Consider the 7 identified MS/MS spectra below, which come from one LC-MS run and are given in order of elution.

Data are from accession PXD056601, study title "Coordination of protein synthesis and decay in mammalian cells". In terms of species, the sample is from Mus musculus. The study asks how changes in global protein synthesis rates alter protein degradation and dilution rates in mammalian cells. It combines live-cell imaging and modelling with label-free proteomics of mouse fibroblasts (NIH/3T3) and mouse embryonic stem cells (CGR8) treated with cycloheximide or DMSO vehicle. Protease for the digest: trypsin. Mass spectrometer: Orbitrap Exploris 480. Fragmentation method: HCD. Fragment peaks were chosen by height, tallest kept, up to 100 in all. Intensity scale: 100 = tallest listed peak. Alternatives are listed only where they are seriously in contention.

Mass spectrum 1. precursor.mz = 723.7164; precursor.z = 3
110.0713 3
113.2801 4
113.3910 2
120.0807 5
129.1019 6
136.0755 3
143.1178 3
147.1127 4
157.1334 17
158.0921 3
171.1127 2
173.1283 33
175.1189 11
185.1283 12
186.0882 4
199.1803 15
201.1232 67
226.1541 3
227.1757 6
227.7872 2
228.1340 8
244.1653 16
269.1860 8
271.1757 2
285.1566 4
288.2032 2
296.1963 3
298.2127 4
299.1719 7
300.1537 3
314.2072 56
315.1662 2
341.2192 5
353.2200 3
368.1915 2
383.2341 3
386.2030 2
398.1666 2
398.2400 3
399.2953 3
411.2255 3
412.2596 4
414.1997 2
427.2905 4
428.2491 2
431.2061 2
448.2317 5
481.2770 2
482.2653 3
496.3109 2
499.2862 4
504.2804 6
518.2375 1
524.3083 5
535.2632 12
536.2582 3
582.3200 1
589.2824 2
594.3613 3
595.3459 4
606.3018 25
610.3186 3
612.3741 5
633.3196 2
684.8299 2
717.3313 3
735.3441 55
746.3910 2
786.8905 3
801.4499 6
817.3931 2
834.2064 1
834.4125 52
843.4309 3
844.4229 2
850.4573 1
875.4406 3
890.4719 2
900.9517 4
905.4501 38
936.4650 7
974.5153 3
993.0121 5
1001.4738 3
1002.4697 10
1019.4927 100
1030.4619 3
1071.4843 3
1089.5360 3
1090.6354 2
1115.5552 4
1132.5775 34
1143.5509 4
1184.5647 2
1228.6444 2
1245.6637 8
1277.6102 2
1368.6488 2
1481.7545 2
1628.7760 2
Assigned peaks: 110.0713: Imm-H | 129.1019: y1-H2O | 136.0755: Imm-Y | 147.1127: y1 | 157.1334: a2 | 185.1283: b2 | 226.1541: y2-H2O | 244.1653: y2 | 298.2127: b3 | 504.2804: y4 | 786.8905: y13 2+ | 801.4499: y7 | 843.4309: y14 2+ | 900.9517: y15 2+ | 936.4650: y16 2+ | 993.0121: y17 2+
Proposed sequence: ALLADIEAHYRDPSLPYPK - 90%
Taxon: Mus musculus
Likely also present: SLLINAVEASC[Carbamidomethyl]IR, 2+, precursor 723.39. Ions: 175.1189: y1 | 201.1232: b2 | 288.2032: y2 | 314.2072: b3 | 427.2905: b4 | 448.2317: y3 | 535.2632: y4 | 606.3018: y5 | 612.3741: b6 | 735.3441: y6 | 834.4125: y7 | 905.4501: y8 | 1019.4927: y9 | 1132.5775: y10 | 1245.6637: y11

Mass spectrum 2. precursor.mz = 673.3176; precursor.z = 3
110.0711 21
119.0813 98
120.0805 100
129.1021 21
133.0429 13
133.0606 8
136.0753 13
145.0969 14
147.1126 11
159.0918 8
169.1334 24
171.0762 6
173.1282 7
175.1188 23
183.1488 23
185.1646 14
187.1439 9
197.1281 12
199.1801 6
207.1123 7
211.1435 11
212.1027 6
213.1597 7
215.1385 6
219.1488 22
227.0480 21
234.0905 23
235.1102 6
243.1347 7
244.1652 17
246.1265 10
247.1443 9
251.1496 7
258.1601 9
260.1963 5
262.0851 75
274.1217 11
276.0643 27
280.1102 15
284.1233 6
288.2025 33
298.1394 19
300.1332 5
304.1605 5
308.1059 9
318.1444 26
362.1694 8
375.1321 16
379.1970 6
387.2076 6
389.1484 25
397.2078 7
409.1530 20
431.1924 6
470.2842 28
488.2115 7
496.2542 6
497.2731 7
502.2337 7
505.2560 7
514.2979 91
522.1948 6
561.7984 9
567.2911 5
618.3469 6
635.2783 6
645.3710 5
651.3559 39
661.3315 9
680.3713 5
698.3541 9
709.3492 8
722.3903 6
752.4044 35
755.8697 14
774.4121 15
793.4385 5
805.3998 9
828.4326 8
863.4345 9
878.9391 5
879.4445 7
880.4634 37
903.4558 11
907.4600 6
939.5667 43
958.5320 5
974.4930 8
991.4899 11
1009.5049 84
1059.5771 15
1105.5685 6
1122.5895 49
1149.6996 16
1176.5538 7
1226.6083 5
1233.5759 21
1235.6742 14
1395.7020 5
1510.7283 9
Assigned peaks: 110.0711: Imm-H | 120.0805: Imm-F | 133.0429: Imm-C(cam) | 175.1188: y1 | 215.1385: int(IE-CO) | 219.1488: int(FV-CO) | 234.0905: a2 | 243.1347: int(IE) | 246.1265: int(C[Carbamidomethyl]L-CO) | 247.1443: int(FV) | 262.0851: b2 | 274.1217: int(C[Carbamidomethyl]L) | 276.0643: int(DC[Carbamidomethyl]) | 280.1102: int(C[Carbamidomethyl]F-CO) | 288.2025: y2 | 308.1059: int(C[Carbamidomethyl]F) | 362.1694: int(FVD) | 375.1321: int(VDC[Carbamidomethyl]) | 387.2076: int(C[Carbamidomethyl]LI) | 389.1484: int(DC[Carbamidomethyl]L) | 409.1530: b3 | 496.2542: y8-H2O 2+ | 497.2731: y4-NH3 | 502.2337: int(DC[Carbamidomethyl]LI) | 505.2560: y8 2+ | 514.2979: y4 | 561.7984: y9 2+ | 651.3559: y5 | 698.3541: y11 2+ | 752.4044: y6 | 755.8697: y12 2+ | 805.3998: y13 2+ | 863.4345: y7-NH3 | 878.9391: y14 2+ | 879.4445: y14 2+ iso1 | 880.4634: y7 | 991.4899: y8-H2O | 1009.5049: y8 | 1105.5685: y9-NH3 | 1122.5895: y9 | 1235.6742: y10 | 1395.7020: y11 | 1510.7283: y12
Proposed sequence: TC[Carbamidomethyl]FVDC[Carbamidomethyl]LIEQTHPEIR - 99%
Taxon: Mus musculus

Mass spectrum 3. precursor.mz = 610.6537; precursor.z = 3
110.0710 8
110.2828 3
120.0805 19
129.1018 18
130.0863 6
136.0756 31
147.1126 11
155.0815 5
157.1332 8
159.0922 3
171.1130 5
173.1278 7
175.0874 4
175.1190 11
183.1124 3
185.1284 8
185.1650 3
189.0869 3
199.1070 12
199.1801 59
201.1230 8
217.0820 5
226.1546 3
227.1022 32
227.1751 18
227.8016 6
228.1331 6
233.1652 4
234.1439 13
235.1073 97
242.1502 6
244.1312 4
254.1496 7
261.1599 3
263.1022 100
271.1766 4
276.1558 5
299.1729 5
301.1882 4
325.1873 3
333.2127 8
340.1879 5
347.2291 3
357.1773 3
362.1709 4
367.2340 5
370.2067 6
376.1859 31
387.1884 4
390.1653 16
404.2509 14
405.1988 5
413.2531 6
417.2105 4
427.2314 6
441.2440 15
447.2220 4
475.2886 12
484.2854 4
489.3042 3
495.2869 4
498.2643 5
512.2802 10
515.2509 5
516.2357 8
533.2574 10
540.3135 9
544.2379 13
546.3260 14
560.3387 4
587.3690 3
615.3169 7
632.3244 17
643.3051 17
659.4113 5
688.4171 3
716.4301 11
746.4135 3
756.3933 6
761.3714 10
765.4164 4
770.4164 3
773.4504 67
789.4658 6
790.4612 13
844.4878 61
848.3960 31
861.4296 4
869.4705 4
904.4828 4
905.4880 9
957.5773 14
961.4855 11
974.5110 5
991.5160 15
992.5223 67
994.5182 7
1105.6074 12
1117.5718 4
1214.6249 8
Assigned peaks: 129.1018: y1-H2O | 130.0863: y1-NH3 | 136.0756: Imm-Y | 147.1126: y1 | 199.1801: a2 | 227.1751: b2 | 254.1496: int(PGV) | 276.1558: y2 | 340.1879: int(LPE) | 357.1773: int(EVQ) | 367.2340: int(PGVL) | 387.1884: y3-H2O | 390.1653: int(PEY) | 405.1988: y3 | 417.2105: int(YPGV) | 515.2509: y4-H2O | 516.2357: y4-NH3 | 533.2574: y4 | 544.2379: int(PEYPG) | 632.3244: y5 | 643.3051: int(PEYPGV) | 761.3714: y6 | 770.4164: b7 | 848.3960: y7 | 869.4705: b8 | 961.4855: y8 | 1117.5718: y10 | 1214.6249: y11
Proposed sequence: LLPEYPGVLSEVQEEK - 99%
Taxon: Mus musculus

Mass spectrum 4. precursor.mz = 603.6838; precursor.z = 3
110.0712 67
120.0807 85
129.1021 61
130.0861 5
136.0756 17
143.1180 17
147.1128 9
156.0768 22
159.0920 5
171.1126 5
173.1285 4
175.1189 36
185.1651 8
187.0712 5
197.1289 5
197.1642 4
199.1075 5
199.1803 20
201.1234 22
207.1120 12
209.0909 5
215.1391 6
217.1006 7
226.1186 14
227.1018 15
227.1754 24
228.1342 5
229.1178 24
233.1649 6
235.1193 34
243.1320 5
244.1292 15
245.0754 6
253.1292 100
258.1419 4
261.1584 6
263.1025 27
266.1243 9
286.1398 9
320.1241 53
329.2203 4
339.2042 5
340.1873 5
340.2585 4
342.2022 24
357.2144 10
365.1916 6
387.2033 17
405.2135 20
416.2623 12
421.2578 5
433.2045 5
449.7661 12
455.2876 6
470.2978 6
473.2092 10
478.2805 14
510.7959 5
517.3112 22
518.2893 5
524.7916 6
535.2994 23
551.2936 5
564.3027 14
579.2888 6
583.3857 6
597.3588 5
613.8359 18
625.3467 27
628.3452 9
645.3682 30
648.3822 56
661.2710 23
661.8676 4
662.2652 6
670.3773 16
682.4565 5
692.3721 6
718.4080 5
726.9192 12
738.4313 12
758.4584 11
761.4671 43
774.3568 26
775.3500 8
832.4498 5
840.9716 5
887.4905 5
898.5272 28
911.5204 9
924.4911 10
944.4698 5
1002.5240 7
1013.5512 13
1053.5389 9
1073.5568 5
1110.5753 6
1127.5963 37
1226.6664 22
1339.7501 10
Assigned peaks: 110.0712: Imm-H | 120.0807: Imm-F | 175.1189: y1 | 199.1803: int(IL-CO) | 201.1234: int(DI-CO) | 226.1186: b2-H2O | 227.1018: b2-NH3 | 227.1754: int(IL) | 228.1342: int(LN) | 229.1178: int(DI) | 244.1292: b2 | 329.2203: a3 | 339.2042: b3-H2O | 340.1873: b3-NH3 | 340.2585: int(ILL) | 342.2022: int(DIL) | 357.2144: b3 | 421.2578: y3 | 449.7661: y7 2+ | 455.2876: int(DILL) | 470.2978: b4 | 524.7916: b9 2+ | 535.2994: y4 | 564.3027: y9 2+ | 583.3857: b5 | 613.8359: y10 2+ | 648.3822: y5 | 661.8676: y11-NH3 2+ | 670.3773: y11 2+ | 682.4565: b6 | 718.4080: y12-NH3 2+ | 726.9192: y12 2+ | 761.4671: y6 | 840.9716: y14 2+ | 898.5272: y7 | 911.5204: b8 | 1013.5512: y8 | 1110.5753: y9-NH3 | 1127.5963: y9 | 1226.6664: y10 | 1339.7501: y11
Proposed sequence: KDILLVNDHLLNFVR - 99%
Taxon: Mus musculus
Likely also present: HQVLFIADEIQTGLAR, 3+, precursor 604.33. Ions: 266.1243: b2 | 365.1916: b3 | 416.2623: y4 | 478.2805: b4 | 517.3112: y5 | 625.3467: b5 | 645.3682: y6 | 738.4313: b6 | 887.4905: y8 | 924.4911: b8 | 1002.5240: y9 | 1053.5389: b9 | 1073.5568: y10

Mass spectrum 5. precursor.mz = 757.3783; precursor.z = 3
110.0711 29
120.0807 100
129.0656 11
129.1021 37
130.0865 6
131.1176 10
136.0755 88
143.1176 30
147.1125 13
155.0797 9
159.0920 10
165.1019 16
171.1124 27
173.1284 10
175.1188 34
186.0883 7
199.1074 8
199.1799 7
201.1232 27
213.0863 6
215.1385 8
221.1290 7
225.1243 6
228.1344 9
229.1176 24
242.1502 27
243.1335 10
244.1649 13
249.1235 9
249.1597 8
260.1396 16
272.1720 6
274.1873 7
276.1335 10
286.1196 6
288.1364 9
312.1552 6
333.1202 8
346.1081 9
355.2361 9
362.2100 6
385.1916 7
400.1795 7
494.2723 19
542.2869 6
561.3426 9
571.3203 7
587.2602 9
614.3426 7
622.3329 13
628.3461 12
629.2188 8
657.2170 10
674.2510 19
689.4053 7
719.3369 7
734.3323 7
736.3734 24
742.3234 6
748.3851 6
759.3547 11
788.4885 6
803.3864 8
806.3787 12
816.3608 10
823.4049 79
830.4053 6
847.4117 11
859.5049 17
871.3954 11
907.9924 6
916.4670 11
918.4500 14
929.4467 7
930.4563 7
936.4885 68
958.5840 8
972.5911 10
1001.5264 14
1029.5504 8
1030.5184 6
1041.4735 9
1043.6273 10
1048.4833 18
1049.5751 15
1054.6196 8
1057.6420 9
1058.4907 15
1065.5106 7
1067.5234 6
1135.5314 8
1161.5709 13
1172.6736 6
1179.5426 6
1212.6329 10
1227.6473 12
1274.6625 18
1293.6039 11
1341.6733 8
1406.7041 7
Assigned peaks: 136.0755: Imm-Y | 143.1176: a2 | 171.1124: b2 | 175.1188: y1 | 274.1873: y2 | 333.1202: int(MNS) | 494.2723: y4 | 622.3329: y5 | 736.3734: y6 | 742.3234: b7-NH3 | 806.3787: y7-NH3 | 816.3608: b8 | 823.4049: y7 | 929.4467: b9 | 930.4563: b9 iso1 | 936.4885: y8 | 1041.4735: b10-NH3 | 1049.5751: y9 | 1058.4907: b10 | 1212.6329: y10 | 1341.6733: y11
Proposed sequence: AVMNSQQGIEYILSNQGYVR - 99%
Taxon: Mus musculus
Likely also present: VEIEAIAVQGPFIK, 2+, precursor 757.43. Ions: 147.1125: y1 | 229.1176: b2 | 561.3426: y5 | 859.5049: y8 | 972.5911: y9 | 1043.6273: y10 | 1172.6736: y11

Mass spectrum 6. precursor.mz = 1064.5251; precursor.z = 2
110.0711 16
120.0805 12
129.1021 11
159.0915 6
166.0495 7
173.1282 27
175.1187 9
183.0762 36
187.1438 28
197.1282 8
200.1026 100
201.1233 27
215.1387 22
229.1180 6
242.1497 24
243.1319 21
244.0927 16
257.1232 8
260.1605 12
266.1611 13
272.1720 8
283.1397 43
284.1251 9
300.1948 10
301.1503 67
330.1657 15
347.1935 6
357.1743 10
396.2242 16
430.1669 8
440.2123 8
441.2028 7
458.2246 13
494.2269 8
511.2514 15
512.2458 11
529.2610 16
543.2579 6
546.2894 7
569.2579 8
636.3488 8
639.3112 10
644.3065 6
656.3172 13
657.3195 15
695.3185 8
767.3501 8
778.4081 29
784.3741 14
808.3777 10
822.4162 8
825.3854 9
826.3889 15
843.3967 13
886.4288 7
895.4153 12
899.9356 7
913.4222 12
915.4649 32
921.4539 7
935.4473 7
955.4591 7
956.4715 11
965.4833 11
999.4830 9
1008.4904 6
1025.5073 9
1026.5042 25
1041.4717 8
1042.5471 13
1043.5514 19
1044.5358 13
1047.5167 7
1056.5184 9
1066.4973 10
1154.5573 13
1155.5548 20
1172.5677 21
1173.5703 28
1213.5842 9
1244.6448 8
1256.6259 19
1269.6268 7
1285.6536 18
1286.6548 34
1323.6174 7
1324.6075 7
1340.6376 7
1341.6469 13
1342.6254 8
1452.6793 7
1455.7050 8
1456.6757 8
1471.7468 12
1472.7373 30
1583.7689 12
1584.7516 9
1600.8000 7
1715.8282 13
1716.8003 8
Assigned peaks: 110.0711: Imm-H | 120.0805: Imm-F | 159.0915: Imm-W | 183.0762: b2-NH3 | 187.1438: int(TL-CO) | 197.1282: int(TL-H2O) | 200.1026: b2 | 201.1233: int(LD-CO) | 215.1387: int(TL) | 229.1180: int(LD) | 242.1497: y2-H2O | 243.1319: y2-NH3 | 244.0927: int(DQ) | 260.1605: y2 | 266.1611: int(HK) | 283.1397: b3-H2O | 284.1251: b3-NH3 | 301.1503: b3 | 330.1657: int(TLD) | 357.1743: int(LDQ) | 396.2242: b4-H2O | 458.2246: int(QTLD) | 511.2514: b5-H2O | 529.2610: b5 | 543.2579: int(LDQW) | 639.3112: b6-H2O | 657.3195: b6 | 778.4081: y7 | 825.3854: b7-H2O | 843.3967: b7 | 915.4649: y8 | 1025.5073: y9-H2O | 1026.5042: y9-NH3 | 1154.5573: y10-H2O | 1172.5677: y10 | 1173.5703: y10 iso1 | 1213.5842: b10 | 1285.6536: y11
Proposed sequence: AQTLDQWLEQHKGDFAQL - 99%
Taxon: Mus musculus

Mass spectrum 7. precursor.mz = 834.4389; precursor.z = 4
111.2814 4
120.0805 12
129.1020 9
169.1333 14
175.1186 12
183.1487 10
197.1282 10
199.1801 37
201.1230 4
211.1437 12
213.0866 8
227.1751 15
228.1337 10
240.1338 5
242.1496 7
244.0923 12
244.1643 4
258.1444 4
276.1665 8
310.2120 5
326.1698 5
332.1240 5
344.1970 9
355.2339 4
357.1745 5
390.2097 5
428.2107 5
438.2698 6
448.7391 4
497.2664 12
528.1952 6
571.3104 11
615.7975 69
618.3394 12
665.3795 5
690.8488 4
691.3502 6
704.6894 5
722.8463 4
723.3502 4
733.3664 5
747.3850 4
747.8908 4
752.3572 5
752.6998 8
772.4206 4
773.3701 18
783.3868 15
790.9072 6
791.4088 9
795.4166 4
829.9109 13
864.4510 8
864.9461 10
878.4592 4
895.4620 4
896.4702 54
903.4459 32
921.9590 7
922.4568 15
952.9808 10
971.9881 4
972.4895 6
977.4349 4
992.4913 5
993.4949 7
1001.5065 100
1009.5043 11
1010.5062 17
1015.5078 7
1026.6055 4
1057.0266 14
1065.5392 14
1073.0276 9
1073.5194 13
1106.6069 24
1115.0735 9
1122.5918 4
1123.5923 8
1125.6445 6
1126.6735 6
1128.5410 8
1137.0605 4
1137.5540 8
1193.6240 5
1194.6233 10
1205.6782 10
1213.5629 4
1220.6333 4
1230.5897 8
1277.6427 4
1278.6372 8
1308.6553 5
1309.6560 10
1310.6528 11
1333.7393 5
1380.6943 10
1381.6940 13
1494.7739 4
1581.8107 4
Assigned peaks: 120.0805: Imm-F | 169.1333: int(PV-CO) | 175.1186: y1 | 183.1487: int(LP-CO) | 197.1282: int(PV) | 201.1230: int(TV) | 211.1437: int(LP) | 213.0866: int(PD) | 228.1337: int(VQ) | 242.1496: int(VAA) | 310.2120: int(PLV) | 326.1698: b6-NH3 2+ | 344.1970: int(PVF) | 357.1745: int(DVAA) | 438.2698: int(PLVQ) | 448.7391: b8 2+ | 497.2664: b9 2+ | 571.3104: b5 | 615.7975: y11 2+ | 618.3394: y6 | 722.8463: y13 2+ | 723.3502: y13 2+ iso1 | 733.3664: y7 | 773.3701: y14 2+ | 783.3868: b7 | 829.9109: y15 2+ | 878.4592: b8-H2O | 896.4702: b8 | 903.4459: y16 2+ | 952.9808: y17 2+ | 1001.5065: y18 2+ | 1057.0266: y19-NH3 2+ | 1065.5392: y19 2+ | 1106.6069: b10 | 1115.0735: y20 2+ | 1205.6782: b11 | 1213.5629: y11-NH3 | 1230.5897: y11 | 1333.7393: b12
Proposed sequence: KLEAEPDLPLVQPVFITVDPERDDVAAMAR - 98%
Taxon: Mus musculus